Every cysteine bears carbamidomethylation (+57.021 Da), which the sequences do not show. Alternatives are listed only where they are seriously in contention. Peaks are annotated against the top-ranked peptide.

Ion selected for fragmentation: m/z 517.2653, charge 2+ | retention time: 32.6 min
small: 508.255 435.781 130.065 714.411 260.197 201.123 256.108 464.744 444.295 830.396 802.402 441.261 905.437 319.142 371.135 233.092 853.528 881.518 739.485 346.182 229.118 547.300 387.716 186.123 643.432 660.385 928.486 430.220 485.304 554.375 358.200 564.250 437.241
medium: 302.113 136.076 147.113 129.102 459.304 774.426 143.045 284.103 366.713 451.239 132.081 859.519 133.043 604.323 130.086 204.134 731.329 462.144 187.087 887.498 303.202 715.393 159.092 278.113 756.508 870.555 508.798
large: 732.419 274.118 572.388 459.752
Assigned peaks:
147.113,y1+
204.134,y2+
303.202,y3+
459.304,y4+
572.388,y5+
732.419,y6+
366.713,y6++
459.752,y7++
302.113,b2+
462.144,b3+
731.329,b5+
830.396,b6+
129.102,y1-H2O+
130.086,y1-NH3+
186.123,y2-H2O+
715.393,y6-NH3+
358.200,y6-NH3++
451.239,y7-NH3++
284.103,b2-H2O+
274.118,a2+
802.402,a6+
508.255,p-H2O++
430.220,internal CLR
133.043,imm(C(cam))
159.092,imm(W)
Assignment: DWCLRVGK (prob. 99%)
PTMs: only the fixed ones; Formula: C45H72N14O12S; Monoisotopic mass: 1032.5175 Da; Precursor error: -1.4 ppm; Intensity explained: 69%; Bonds covered: 7 of 7; Measured neutral mass: 1032.516 Da

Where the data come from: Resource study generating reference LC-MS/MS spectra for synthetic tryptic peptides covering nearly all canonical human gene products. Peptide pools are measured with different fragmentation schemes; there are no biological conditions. Conditions of this sample: run type: standard. The method of fragmentation was HCD. No biological sample was used; the peptides were synthesised.